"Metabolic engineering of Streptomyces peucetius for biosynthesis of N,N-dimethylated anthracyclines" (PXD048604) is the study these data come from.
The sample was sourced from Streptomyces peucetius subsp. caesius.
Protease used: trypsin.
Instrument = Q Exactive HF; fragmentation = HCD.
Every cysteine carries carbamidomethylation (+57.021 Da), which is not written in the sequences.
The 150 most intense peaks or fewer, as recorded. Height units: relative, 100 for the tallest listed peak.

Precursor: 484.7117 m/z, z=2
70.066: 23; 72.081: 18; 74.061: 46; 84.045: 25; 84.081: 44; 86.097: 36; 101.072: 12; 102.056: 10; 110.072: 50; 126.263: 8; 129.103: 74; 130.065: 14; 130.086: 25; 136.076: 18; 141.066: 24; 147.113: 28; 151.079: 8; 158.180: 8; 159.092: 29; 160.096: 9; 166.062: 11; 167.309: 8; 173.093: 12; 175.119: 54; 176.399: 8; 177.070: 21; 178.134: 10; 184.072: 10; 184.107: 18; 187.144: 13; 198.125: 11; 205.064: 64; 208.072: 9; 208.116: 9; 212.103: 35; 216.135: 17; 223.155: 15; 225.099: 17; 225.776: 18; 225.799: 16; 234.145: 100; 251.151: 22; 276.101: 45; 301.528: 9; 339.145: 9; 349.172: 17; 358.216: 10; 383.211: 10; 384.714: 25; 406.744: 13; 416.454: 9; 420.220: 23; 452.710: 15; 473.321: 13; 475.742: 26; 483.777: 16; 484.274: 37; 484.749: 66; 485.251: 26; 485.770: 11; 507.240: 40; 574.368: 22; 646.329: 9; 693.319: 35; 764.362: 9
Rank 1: M(+15.99)GAWSADSK (0.99)
Theoretical neutral mass: 967.4069 Da
Matched intensity: 42%
Bonds covered: 6 of 8
From protein: Isocitrate dehydrogenase [NADP] (OGH68_02870, A0ABY6I0M4)
Residues: 162-170
Taxon: Streptomyces peucetius
Ion assignments: 84.081 immonium K-NH3, 129.103 y1-H2O, 130.086 y1-NH3, 141.066 b2-CH4SO, 147.113 y1, 159.092 immonium W, 160.096 immonium W isotope, 177.070 a2, 205.064 b2, 212.103 b3-CH4SO, 216.135 y2-H2O, 234.145 y2, 276.101 b3, 349.172 y3, 452.710 prec-CH4SO++, 507.240 y5, 693.319 y6, 764.362 y7